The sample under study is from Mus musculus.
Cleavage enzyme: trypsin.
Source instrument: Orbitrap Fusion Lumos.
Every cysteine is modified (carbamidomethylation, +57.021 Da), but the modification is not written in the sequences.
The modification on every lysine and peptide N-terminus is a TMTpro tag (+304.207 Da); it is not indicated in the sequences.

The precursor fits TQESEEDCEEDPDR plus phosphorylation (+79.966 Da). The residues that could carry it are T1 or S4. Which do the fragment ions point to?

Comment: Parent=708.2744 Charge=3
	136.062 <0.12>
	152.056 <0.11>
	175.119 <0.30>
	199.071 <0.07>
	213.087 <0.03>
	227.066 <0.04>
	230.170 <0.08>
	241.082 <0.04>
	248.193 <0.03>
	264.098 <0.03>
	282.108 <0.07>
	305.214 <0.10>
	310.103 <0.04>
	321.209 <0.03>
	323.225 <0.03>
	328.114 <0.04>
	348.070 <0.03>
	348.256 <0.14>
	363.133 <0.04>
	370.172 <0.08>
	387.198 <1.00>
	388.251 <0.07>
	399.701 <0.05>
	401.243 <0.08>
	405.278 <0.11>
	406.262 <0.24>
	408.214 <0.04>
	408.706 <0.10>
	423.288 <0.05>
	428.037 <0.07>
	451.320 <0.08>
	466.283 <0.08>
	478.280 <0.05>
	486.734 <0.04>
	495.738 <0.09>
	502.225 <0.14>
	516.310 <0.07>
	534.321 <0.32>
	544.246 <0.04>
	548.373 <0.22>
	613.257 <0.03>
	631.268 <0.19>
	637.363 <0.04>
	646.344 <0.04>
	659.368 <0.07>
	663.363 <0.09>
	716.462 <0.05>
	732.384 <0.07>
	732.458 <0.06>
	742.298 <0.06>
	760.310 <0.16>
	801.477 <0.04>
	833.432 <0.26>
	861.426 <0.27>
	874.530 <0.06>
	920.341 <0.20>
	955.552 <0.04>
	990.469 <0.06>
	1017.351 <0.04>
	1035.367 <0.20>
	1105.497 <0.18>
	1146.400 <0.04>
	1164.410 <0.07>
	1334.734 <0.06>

The site turns out to be S4: TQES[+79.9663]EEDCEEDPDR. The ions b1 at 406.262, b2 at 534.321 and b3 at 663.363 fit S4 and not T1.

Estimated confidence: 99%
Assignments: 175.119 [y1 +R], 387.198 [y3 +PD], 502.225 [y4 +D], 631.268 [y5 +E], 760.310 [y6 +E], 920.341 [y7 +C], 1035.367 [y8 +D], 1164.410 [y9 +E], 406.262 [b1 +T], 534.321 [b2 +Q], 663.363 [b3 +E], 370.172 [y3-NH3], 613.257 [y5-H2O], 742.298 [y6-H2O], 1017.351 [y8-H2O], 1146.400 [y9-H2O], 516.310 [b2-H2O], 732.384 [b4-H3PO4], 861.426 [b5-H3PO4], 990.469 [b6-H3PO4], 1105.497 [b7-H3PO4], 213.087 [int. DP], 328.114 [int. DPD], 305.214 [cleaved tag]